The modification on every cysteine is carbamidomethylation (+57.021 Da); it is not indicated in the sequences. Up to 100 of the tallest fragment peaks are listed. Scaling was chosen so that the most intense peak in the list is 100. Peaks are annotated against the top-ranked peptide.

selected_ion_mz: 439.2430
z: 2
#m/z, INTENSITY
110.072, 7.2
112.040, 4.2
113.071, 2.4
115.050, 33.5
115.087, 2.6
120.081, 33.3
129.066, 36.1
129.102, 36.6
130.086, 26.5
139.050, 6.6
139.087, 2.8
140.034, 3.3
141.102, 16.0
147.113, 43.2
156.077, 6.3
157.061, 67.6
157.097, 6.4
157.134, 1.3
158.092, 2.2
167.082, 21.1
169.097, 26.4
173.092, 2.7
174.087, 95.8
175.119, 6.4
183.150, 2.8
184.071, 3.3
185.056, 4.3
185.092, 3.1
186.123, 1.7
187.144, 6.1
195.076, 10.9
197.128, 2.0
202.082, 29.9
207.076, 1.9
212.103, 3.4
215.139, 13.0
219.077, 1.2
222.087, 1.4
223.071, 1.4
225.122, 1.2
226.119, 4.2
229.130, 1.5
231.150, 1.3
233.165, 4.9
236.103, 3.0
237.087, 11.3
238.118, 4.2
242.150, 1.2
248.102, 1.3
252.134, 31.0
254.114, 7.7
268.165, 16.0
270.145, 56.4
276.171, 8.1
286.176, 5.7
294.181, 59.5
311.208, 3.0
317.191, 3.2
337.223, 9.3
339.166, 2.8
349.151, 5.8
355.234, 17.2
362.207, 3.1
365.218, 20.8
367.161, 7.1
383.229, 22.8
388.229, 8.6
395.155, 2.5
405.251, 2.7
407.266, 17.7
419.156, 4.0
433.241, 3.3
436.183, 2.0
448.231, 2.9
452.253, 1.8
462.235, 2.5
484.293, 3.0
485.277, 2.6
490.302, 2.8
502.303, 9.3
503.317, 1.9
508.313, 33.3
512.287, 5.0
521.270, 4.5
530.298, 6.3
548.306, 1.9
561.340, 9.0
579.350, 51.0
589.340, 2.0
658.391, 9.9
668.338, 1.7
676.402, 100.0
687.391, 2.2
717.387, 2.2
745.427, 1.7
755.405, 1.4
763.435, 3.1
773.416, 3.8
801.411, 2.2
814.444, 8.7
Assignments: y1 +K = 147.113, y2 +F = 294.181, y3 +L = 407.266, y4 +T = 508.313, y5 +A = 579.350, y6 +P = 676.402, y7 +S = 763.435, b2 +NS = 202.082, y1-H2O = 129.102, y1-NH3 = 130.086, y2-H2O = 276.171, y4-H2O = 490.302, y5-H2O = 561.340, y6-H2O = 658.391, y7-H2O = 745.427, b2-H2O = 184.071, b2-NH3 = 185.056, a2 = 174.087, int PA-CO = 141.102, int SP-CO = 157.097, int SP-H2O = 167.082, int PA = 169.097, int AT = 173.092, int SP = 185.092, int TL-CO = 187.144, int TL-H2O = 197.128, int TL = 215.139, int PAT-H2O = 252.134, int ATL-H2O = 268.165, int PAT = 270.145, int ATL = 286.176, int TLF = 362.207, int PATL = 383.229, int PATLF = 530.298, imm(F) = 120.081
Potential peptides: {"NSPATLFK": "99%"}
Mods: none; Calculated monoisotopic mass: 876.4705 Da; Intensity explained: 67%; Bonds covered: 7 of 7; Measured neutral mass: 876.471 Da; Stretches of unproven order: none

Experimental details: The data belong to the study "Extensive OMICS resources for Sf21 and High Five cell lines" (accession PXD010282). Organisms in this study: Spodoptera frugiperda and Trichoplusia ni. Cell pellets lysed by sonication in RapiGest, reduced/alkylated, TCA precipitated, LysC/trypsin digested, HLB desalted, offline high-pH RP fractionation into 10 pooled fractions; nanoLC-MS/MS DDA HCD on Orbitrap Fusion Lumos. Experimental condition: strain: Sf21; material: cells; extract: tryptic peptides, high pH reversed-phase prefractionated; method: MaxQuant Andromeda peak list, HCD FTMS. Cleaved with trypsin. Fragment m/z values are singly charged equivalents where a charge could be assigned, and as recorded otherwise.